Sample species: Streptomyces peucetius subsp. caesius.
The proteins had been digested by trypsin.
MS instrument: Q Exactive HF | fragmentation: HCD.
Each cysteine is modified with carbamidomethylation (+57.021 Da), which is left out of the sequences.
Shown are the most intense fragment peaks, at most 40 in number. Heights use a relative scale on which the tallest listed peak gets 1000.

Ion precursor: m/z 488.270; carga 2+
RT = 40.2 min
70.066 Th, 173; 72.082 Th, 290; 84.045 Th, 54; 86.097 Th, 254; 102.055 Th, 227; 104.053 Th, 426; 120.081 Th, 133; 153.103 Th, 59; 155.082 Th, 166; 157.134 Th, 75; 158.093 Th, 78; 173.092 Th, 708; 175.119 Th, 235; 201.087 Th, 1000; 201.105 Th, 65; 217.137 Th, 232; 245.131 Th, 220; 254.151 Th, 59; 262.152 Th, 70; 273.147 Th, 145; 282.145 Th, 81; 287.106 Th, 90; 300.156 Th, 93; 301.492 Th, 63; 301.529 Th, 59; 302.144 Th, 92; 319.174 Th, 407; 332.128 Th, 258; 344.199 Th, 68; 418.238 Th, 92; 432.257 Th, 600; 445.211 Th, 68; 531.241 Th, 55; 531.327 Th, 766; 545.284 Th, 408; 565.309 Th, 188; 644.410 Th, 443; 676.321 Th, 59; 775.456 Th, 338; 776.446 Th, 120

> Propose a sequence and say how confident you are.
1. (ac)-MSALIDKR 98%

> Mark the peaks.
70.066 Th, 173 [n/a]; 72.082 Th, 290 [n/a]; 84.045 Th, 54 [n/a]; 86.097 Th, 254 [imm L/I]; 102.055 Th, 227 [n/a]; 104.053 Th, 426 [imm M]; 120.081 Th, 133 [n/a]; 153.103 Th, 59 [n/a]; 155.082 Th, 166 [n/a]; 157.134 Th, 75 [n/a]; 158.093 Th, 78 [y1-NH3]; 173.092 Th, 708 [n/a]; 175.119 Th, 235 [y1]; 201.087 Th, 1000 [n/a]; 201.105 Th, 65 [n/a]; 217.137 Th, 232 [n/a]; 245.131 Th, 220 [n/a]; 254.151 Th, 59 [n/a]; 262.152 Th, 70 [n/a]; 273.147 Th, 145 [n/a]; 282.145 Th, 81 [n/a]; 287.106 Th, 90 [n/a]; 300.156 Th, 93 [n/a]; 301.492 Th, 63 [n/a]; 301.529 Th, 59 [n/a]; 302.144 Th, 92 [n/a]; 319.174 Th, 407 [n/a]; 332.128 Th, 258 [b3]; 344.199 Th, 68 [n/a]; 418.238 Th, 92 [y3]; 432.257 Th, 600 [n/a]; 445.211 Th, 68 [b4]; 531.241 Th, 55 [n/a]; 531.327 Th, 766 [y4]; 545.284 Th, 408 [n/a]; 565.309 Th, 188 [n/a]; 644.410 Th, 443 [y5]; 676.321 Th, 59 [n/a]; 775.456 Th, 338 [n/a]; 776.446 Th, 120 [n/a]

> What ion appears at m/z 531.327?
That peak, m/z 531.327, is y4: the last 4 residues (IDKR), charge 1+.